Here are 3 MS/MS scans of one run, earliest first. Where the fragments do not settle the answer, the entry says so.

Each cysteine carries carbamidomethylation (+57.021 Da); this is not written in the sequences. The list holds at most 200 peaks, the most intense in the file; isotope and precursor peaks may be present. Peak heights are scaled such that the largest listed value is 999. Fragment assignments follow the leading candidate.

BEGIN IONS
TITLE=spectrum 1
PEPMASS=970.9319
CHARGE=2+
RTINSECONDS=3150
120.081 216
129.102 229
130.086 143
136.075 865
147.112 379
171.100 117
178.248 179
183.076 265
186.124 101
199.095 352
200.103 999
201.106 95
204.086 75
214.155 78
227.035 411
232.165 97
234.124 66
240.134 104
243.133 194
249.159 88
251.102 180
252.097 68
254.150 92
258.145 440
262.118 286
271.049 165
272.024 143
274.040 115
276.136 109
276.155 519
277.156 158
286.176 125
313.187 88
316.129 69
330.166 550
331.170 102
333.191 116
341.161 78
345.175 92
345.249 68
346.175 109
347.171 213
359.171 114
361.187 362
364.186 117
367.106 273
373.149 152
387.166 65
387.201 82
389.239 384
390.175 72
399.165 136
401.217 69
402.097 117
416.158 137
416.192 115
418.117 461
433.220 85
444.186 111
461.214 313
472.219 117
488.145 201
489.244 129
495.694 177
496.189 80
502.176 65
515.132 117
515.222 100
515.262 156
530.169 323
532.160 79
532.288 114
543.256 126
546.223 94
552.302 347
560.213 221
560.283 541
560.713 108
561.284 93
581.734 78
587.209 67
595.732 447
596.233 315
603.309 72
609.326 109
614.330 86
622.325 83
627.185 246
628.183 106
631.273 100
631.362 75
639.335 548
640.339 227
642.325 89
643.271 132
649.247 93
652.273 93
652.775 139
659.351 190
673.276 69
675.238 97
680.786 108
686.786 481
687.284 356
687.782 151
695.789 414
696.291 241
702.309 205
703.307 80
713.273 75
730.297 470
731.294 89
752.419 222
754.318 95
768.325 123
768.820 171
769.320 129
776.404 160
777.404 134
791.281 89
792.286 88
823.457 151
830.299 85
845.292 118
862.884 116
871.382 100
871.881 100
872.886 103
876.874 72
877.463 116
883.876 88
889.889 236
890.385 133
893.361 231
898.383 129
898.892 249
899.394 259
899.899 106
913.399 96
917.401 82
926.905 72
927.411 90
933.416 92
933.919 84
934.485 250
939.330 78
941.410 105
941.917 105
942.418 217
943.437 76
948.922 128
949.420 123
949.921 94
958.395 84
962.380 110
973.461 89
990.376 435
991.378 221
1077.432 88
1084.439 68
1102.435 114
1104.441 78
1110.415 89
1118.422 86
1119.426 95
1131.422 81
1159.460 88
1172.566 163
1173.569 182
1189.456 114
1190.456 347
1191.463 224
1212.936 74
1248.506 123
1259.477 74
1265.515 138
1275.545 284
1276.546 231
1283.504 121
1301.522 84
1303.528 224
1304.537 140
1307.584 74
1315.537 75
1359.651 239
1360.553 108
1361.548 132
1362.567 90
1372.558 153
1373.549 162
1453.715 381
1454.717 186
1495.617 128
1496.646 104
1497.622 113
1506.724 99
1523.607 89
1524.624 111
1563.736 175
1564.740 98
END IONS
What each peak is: y1 = 147.112, y2 = 276.155, y3 = 389.239, y4 = 552.302, y5 = 639.335, y6 = 752.419, y7 = 823.457, y14^2 = 871.382, b2 = 200.103, b3 = 347.171, b4 = 461.214, b5 = 560.283, b6 = 659.351, b10 = 1189.456, y1-H2O = 129.102, y1-NH3 = 130.086, y2-H2O = 258.145, y9-NH3 = 1102.435, y15-NH3^2 = 926.905, b2-NH3 = 183.076, b4-NH3 = 444.186, b5-NH3 = 543.256, b6-NH3 = 642.325, a4 = 433.220, a5 = 532.288, internal-NVV = 313.187, internal-ISY-H2O = 346.175, internal-FNV = 361.187, internal-ISY = 364.186, internal-QFN = 390.175, internal-QFNV = 489.244, immonium F = 120.081, immonium Y = 136.075, b2 13C = 201.106, y2 13C = 277.156, b5 13C = 561.284, y5 13C = 640.339, y14^2 13C = 871.881, y15-NH3^2 13C = 927.411
Sequence: AQFNVVYNEAISYLEK + an iron(III) ion in place of three protons (+52.911 Da) (site open)
Est. probability: 0.90

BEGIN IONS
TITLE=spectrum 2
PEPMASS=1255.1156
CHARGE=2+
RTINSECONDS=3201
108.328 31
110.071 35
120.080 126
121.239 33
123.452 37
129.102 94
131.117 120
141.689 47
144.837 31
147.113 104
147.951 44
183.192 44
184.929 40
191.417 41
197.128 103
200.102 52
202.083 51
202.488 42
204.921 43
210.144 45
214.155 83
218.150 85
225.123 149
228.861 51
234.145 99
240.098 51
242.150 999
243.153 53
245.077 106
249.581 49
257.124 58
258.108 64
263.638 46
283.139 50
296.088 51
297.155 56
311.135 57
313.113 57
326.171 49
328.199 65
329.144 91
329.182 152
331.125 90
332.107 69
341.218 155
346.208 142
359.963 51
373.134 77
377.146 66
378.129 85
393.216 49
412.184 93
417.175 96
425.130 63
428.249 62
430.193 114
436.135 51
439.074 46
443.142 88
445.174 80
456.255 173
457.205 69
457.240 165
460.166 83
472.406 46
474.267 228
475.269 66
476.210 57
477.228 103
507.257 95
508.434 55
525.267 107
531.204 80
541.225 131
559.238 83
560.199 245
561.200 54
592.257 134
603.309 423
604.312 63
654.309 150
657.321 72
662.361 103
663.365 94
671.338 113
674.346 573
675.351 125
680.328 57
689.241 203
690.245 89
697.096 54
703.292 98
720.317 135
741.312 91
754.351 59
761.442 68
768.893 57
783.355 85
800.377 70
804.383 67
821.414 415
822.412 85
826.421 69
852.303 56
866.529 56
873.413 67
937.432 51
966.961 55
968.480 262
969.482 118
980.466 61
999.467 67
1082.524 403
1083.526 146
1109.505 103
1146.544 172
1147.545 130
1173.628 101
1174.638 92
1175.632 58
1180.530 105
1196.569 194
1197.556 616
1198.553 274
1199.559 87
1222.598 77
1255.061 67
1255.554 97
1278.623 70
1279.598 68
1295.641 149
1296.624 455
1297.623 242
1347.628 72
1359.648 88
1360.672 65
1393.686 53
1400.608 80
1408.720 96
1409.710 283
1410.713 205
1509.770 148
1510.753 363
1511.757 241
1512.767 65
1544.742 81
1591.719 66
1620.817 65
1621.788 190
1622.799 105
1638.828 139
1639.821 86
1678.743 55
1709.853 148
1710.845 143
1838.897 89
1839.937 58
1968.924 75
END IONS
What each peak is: y1 = 147.113, y2 = 218.150, y3 = 346.208, y4 = 474.267, y5 = 603.309, y6 = 674.346, y7 = 821.414, y8 = 968.480, y9 = 1082.524, y10 = 1197.556, y11 = 1296.624, y12 = 1409.710, y13 = 1510.753, y14 = 1638.828, y15 = 1709.853, y16 = 1838.897, b2 = 242.150, b3 = 341.218, b4 = 428.249, b6 = 671.338, b7 = 800.377, b9 = 999.467, y1-H2O = 129.102, y3-H2O = 328.199, y3-NH3 = 329.182, y4-H2O = 456.255, y4-NH3 = 457.240, y6-NH3 = 657.321, y7-NH3 = 804.383, y10-NH3 = 1180.530, y11-H2O = 1278.623, y11-NH3 = 1279.598, y14-H2O = 1620.817, y14-NH3 = 1621.788, b2-NH3 = 225.123, b5-NH3 = 525.267, b6-NH3 = 654.309, b7-NH3 = 783.355, b11-NH3 = 1196.569, b12-NH3 = 1295.641, a2 = 214.155, internal-AQ = 200.102, internal-SN = 202.083, internal-EQ-H2O = 240.098, internal-QQ = 257.124, internal-EQ = 258.108, internal-EAQ-H2O = 311.135, internal-SNE-H2O = 313.113, internal-EAQ = 329.144, internal-SNE = 331.125, internal-NEE = 373.134, internal-N(+0.98)NF = 377.146, internal-VSNE = 430.193, internal-AEQQ = 457.205, internal-SNEE = 460.166, immonium F = 120.080, b2 13C = 243.153, y4 13C = 475.269, y5 13C = 604.312, y6 13C = 675.351, y7 13C = 822.412, y8 13C = 969.482, y9 13C = 1083.526, y10 13C = 1198.553, y10 13C2 = 1199.559, y11 13C = 1297.623, y12 13C = 1410.713, y13 13C = 1511.757, y13 13C2 = 1512.767, y14-NH3 13C = 1622.799, y14 13C = 1639.821, y15 13C = 1710.845
Sequence: LQVSNEEAQTLVN(+0.98)NFFAEQQAK
Est. probability: 0.90
Runners-up: LQVSNEEAQTLVNN(+0.98)FFAEQQAK (prob. 0.05)

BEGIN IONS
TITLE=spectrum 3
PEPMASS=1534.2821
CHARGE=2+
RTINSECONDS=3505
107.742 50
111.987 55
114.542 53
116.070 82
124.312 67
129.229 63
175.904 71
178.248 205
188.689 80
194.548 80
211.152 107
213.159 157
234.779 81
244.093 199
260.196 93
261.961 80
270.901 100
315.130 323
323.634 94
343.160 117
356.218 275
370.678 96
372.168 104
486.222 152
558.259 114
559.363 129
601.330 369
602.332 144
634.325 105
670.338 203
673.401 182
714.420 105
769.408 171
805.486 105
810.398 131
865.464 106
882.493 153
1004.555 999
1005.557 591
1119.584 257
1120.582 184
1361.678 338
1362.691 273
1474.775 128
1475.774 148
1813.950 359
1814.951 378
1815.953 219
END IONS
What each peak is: y2 = 260.196, y4 = 559.363, y5 = 673.401, y8 = 1004.555, y9 = 1119.584, y11 = 1361.678, y12 = 1474.775, y15 = 1813.950, b2 = 213.159, b3 = 356.218, b7 = 769.408, b8 = 882.493, b8-NH3 = 865.464, internal-NE = 244.093, internal-NEA = 315.130, internal-VNE = 343.160, internal-ANW = 372.168, internal-E(+14.02)VNE = 486.222, y8 13C = 1005.557, y9 13C = 1120.582, y11 13C = 1362.691, y12 13C = 1475.774, y15 13C = 1814.951, y15 13C2 = 1815.953
Sequence: VLE(+14.02)VNEALEDQPELINQDPYANWILK
Est. probability: 0.40

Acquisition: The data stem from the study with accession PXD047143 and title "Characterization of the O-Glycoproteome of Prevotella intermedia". The sample was taken from Prevotella intermedia ATCC 25611 = DSM 20706. Prevotella intermedia was fractionated into membrane, soluble, detergent-extracted inner membrane and outer membrane vesicle samples to characterise its O-glycoproteome. Some membrane and vesicle samples were partially deglycosylated with trifluoromethanesulfonic acid. Proteins were separated by SDS-PAGE into 12 gel segments, digested and analysed by LC-MS/MS. Conditions of this sample: strain: ATCC 25611. Protein digestion was performed with trypsin. Acquisition instrument: Orbitrap Fusion Lumos.